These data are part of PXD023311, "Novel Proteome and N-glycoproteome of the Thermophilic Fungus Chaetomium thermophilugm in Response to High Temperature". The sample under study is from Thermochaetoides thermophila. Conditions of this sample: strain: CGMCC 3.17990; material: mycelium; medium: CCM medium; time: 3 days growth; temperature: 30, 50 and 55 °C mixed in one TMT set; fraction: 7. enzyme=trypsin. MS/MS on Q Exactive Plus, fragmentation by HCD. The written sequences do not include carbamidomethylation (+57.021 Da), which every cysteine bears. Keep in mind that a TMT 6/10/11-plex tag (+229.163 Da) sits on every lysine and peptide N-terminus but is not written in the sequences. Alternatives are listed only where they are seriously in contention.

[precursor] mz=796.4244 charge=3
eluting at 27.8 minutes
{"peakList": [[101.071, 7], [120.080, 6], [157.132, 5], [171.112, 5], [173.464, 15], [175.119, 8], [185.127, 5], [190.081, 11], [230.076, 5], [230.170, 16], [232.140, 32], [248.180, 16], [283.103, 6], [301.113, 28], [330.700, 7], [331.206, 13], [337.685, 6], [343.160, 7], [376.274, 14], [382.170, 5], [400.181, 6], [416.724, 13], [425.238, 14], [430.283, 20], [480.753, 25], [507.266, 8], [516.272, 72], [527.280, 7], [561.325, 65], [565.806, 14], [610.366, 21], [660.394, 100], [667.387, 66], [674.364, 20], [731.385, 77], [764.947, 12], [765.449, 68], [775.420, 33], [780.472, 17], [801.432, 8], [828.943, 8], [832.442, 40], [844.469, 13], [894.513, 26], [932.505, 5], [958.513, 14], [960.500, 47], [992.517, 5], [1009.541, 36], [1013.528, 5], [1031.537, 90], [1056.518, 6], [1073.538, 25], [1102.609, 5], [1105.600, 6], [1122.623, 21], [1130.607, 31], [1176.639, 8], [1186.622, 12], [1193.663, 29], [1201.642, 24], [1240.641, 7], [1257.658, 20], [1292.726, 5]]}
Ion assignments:
175.119 y1
232.140 y2
331.206 y3
674.364 y6
337.685 y6^2
731.385 y7
844.469 y8
958.513 y9
1073.538 y10
1186.622 y11
1257.658 y12
430.283 b2
561.325 b3
660.394 b4
775.420 b5
832.442 b6
960.500 b7
1031.537 b8
1130.607 b9
1201.642 b10
610.366 y6-CH4SO
667.387 y7-CH4SO
780.472 y8-CH4SO
894.513 y9-CH4SO
1009.541 y10-CH4SO
1056.518 y10-NH3
1122.623 y11-CH4SO
1193.663 y12-CH4SO
1240.641 y12-NH3
1292.726 y13-CH4SO
1013.528 b8-H2O
932.505 a7
1102.609 a9
157.132 int AL-CO
171.112 int AV
185.127 int AL
230.076 int DN
301.113 int N[Deamidated]GQ
343.160 int LDN
400.181 int VN[Deamidated]GQ
101.071 immonium Q
230.170 whole tag
Possible identities:
  TVMVN[Deamidated]GQAVALDNLGPM[Oxidation]VVGR: 99%
Modified residues: deamidation on N5 and oxidation on M17
Elemental formula: C99[13C]4H176N27[15N]O32S2
Monoisotopic mass: 2386.2551 Da
Precursor error: -1.6 ppm
Matched intensity: 75%
Backbone bonds with an ion: 17 of 20
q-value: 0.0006
Species: Chaetomium thermophilum